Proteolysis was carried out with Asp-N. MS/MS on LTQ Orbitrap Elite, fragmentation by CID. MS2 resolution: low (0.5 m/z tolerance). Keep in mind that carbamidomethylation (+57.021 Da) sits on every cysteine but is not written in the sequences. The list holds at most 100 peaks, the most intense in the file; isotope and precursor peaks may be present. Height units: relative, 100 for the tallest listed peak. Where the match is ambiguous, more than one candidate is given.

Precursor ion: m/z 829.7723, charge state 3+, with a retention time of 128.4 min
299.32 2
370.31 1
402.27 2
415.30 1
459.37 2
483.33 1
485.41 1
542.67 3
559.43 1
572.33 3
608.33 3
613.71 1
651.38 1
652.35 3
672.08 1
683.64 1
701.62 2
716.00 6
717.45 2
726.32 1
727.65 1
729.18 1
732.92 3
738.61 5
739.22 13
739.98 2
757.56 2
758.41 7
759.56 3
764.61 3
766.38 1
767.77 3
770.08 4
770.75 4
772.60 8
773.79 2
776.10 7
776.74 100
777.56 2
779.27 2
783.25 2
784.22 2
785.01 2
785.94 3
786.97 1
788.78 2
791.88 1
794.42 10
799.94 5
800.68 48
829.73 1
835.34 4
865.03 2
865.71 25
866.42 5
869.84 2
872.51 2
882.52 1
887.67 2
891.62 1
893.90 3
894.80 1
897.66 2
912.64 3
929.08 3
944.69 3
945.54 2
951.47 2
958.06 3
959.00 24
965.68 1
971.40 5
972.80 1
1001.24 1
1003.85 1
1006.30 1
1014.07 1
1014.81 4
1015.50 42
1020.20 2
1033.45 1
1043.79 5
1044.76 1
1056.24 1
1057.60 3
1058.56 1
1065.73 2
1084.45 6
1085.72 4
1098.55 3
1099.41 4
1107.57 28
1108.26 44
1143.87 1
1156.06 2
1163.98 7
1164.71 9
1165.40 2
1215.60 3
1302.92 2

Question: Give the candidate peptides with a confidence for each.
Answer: DSVLKDVDVIMSKLGEGELGQLAA (0.99)

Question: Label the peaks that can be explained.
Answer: 459.37 y5, 572.33 y6, 758.41 y8, 1057.60 y11, 872.51 b8, 971.40 b9, 1084.45 b10, 1215.60 b11, 608.33 b11++, 716.00 b13++, 772.60 b14++, 800.68 b15++, 893.90 b17++, 1015.50 b19++, 1107.57 b21++, 1163.98 b22++, 776.74 b22+++, 739.22 b7-H2O, 794.42 b23-H2O+++ or b23-NH3+++, 865.71 b16++ or y17++, 759.56 y8 M+1, 1058.56 y11 M+1

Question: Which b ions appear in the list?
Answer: b8, b9, b10, b11, b13, b14, b15, b17, b19, b21 and b22.

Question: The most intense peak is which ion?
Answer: The annotation at m/z 776.74 is b22+++, which stands for the first 22 residues (DSVLKDVDVIMSKLGEGELGQL), charge 3+.

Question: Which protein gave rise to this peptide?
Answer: Zuotin (zuo1, Q9Y7I8), residues 379 to 402.

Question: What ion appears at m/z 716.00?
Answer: Peak m/z 716.00 -> b13++: the first 13 residues (DSVLKDVDVIMSK), charge 2+.